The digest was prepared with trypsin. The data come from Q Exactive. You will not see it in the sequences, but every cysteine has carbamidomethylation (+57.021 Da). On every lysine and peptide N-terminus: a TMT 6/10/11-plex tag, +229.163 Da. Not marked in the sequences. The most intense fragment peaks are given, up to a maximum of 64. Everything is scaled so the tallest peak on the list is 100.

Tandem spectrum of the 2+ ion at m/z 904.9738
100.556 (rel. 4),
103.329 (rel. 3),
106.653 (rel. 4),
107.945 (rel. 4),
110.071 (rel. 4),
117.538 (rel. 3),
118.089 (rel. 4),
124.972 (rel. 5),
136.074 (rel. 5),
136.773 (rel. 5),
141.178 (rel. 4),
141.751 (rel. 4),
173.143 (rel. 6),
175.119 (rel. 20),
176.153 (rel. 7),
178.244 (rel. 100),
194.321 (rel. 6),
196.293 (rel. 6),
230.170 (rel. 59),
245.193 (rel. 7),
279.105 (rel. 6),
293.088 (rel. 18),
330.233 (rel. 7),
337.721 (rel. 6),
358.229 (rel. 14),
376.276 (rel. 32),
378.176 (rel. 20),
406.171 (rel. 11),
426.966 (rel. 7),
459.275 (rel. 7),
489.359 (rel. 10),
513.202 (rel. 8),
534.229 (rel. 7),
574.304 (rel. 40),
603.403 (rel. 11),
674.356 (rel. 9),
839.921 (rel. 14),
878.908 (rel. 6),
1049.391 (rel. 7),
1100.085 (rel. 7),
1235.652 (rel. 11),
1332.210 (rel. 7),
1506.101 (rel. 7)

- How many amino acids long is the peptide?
  A total of 11 residues.

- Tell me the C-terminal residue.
  The residue is lysine (K).

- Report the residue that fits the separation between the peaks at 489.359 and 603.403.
  Between the peaks lies a gap of 114.044, matching asparagine (N), for which the residue mass is 114.043.

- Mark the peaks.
  230.170	whole tag
574.304	b3
376.276	y1
358.229	b1
603.403	y3
1235.652	y8
489.359	y2
330.233	a1
459.275	b2
136.074	imm(Y)

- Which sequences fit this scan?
  QTDPYQEDNLK
Posterior probability: 0.99